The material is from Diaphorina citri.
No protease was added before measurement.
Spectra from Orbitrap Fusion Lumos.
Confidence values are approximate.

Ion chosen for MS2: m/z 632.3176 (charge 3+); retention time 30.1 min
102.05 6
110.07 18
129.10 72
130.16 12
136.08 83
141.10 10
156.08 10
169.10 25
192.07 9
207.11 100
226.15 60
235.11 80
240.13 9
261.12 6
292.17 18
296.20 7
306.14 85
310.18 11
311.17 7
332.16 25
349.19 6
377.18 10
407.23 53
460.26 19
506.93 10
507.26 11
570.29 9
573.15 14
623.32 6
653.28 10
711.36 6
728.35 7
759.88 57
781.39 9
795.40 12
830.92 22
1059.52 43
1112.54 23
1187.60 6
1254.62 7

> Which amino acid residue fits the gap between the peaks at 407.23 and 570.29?
A difference of 163.06 is observed; it matches tyrosine (Y), residue mass 163.06.

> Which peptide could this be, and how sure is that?
AYAAPAYKPAYSAYPKY, 0.99

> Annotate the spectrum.
| m/z | ion |
|---|---|
| 136.08 | immonium Y |
| 141.10 | int(AP-28) |
| 169.10 | int(AP) |
| 207.11 | a2 |
| 226.15 | int(KP) |
| 235.11 | b2 |
| 240.13 | int(AAP) |
| 261.12 | int(YP) |
| 292.17 | y2-18 |
| 306.14 | b3 |
| 310.18 | y2 |
| 311.17 | int(AAPA) |
| 332.16 | int(PAY) |
| 377.18 | b4 |
| 407.23 | y3 |
| 460.26 | int(PAYK) |
| 570.29 | y4 |
| 711.36 | y12(2+) |
| 728.35 | y6 |
| 759.88 | y13(2+) |
| 795.40 | y14(2+) |
| 830.92 | y15(2+) |
| 1059.52 | y9 |
| 1187.60 | y10 |
| 1254.62 | b12 |

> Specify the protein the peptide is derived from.
Cuticle protein 7-like (LOC103507855, A0A1S3CYX2), residues 123 to 139.

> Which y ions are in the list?
y2, y3, y4, y6, y9, y10, y12, y13, y14 and y15.

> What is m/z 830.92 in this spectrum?
Identity of m/z 830.92: y15(2+) - the last 15 residues (AAPAYKPAYSAYPKY), charge 2+.